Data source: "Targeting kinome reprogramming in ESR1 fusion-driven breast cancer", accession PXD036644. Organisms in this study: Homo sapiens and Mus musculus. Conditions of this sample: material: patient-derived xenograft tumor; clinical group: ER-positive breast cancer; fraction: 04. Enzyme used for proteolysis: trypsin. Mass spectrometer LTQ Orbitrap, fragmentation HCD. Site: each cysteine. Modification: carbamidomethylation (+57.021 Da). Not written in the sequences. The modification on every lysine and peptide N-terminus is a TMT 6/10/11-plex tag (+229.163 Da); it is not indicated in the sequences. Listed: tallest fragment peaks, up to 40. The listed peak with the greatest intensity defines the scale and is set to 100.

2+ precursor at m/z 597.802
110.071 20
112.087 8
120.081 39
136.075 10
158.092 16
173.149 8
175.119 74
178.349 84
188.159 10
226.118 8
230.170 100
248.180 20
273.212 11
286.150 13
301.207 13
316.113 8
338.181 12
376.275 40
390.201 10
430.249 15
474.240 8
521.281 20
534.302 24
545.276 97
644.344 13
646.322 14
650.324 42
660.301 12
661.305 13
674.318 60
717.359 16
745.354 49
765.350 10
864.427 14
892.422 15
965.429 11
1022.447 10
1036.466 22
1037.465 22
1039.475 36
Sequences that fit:
- AEDEAFQR	secure, 99%
Mods: only the fixed ones; Chemical formula: C48[13C]4H80N13[15N]O18; Monoisotopic mass: 1193.5880 Da; Explained intensity: 62%; Bond coverage: 7 of 7; Specificity: one end was not made by the enzyme; Residues the ladder does not order: none
Fragment ions:
110.071 20 ?
112.087 8 imm R-17
120.081 39 imm F
136.075 10 ?
158.092 16 y(1)-17
173.149 8 ?
175.119 74 y(1)
178.349 84 ?
188.159 10 ?
226.118 8 ?
230.170 100 intact tag
248.180 20 ?
273.212 11 a(1)
286.150 13 y(2)-17
301.207 13 b(1)
316.113 8 internal DEA
338.181 12 ?
376.275 40 ?
390.201 10 ?
430.249 15 b(2)
474.240 8 ?
521.281 20 y(4)
534.302 24 ?
545.276 97 b(3)
644.344 13 ?
646.322 14 a(4)
650.324 42 y(5)
660.301 12 ?
661.305 13 ?
674.318 60 b(4)
717.359 16 a(5)
745.354 49 b(5)
765.350 10 y(6)
864.427 14 a(6)
892.422 15 b(6)
965.429 11 ?
1022.447 10 ?
1036.466 22 ?
1037.465 22 ?
1039.475 36 ?